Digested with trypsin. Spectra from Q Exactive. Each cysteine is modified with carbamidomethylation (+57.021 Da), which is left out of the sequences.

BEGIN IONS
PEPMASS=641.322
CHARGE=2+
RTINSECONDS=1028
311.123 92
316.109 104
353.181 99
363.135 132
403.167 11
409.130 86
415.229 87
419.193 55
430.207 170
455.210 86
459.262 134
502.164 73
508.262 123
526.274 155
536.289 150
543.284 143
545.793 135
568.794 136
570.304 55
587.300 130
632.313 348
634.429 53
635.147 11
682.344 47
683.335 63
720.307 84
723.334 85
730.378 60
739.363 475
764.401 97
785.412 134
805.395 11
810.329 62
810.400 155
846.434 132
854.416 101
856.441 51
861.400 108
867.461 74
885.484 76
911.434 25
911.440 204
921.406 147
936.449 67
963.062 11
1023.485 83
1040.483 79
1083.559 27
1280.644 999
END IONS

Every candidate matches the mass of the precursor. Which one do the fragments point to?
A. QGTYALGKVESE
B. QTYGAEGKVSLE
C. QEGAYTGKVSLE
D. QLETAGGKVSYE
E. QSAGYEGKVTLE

QLETAGGKVSYE, labeled D. Matched b and y ions: 0 for A, 0 for B, 0 for C, 8 for D and 0 for E.

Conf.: very strong, 99%
Assignments: 311.123 (y2) | 353.181 (b3-H2O) | 455.210 (b4-NH3) | 543.284 (b5) | 632.313 (p-H2O++) | 682.344 (y6) | 739.363 (y7) | 785.412 (b8) | 810.400 (y8) | 867.461 (b9-NH3) | 911.440 (y9) | 1040.483 (y10)